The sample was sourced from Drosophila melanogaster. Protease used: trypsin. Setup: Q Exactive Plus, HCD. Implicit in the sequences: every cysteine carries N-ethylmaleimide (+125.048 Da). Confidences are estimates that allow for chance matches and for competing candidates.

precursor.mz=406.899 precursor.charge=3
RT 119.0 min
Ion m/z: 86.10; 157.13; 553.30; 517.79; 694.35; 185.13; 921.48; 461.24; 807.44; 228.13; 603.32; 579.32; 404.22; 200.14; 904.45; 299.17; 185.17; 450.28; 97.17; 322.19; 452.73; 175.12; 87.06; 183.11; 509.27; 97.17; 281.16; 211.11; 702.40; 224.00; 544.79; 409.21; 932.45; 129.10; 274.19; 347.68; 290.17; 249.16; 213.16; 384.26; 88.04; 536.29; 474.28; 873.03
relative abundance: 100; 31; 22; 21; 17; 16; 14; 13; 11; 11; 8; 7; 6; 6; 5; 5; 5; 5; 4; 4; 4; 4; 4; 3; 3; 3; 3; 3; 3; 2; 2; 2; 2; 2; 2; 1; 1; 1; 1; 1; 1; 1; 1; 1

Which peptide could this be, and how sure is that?
IALNLDEKFR (prob. 99%)

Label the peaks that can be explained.
86.10: imm L/I; 87.06: imm N; 88.04: imm D; 157.13: a2; 175.12: y1; 185.13: b2; 200.14: LN-CO internal; 228.13: LN internal; 281.16: y4-H2O++; 290.17: y4++; 299.17: ALN internal; 322.19: y2; 347.68: y5++; 404.22: y6++; 450.28: y3; 452.73: y7-NH3++; 461.24: y7++; 509.27: y8-NH3++; 517.79: y8++; 544.79: y9-NH3++; 553.30: y9++; 579.32: y4; 694.35: y5; 807.44: y6; 904.45: y7-NH3; 921.48: y7

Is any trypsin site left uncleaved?
The number of missed sites is 1: after K8.

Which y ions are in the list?
y1, y2, y3, y4, y5, y6, y7, y8 and y9.

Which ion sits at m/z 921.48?
The ion at m/z 921.48 is y7, corresponding to the last 7 residues (NLDEKFR), charge 1+.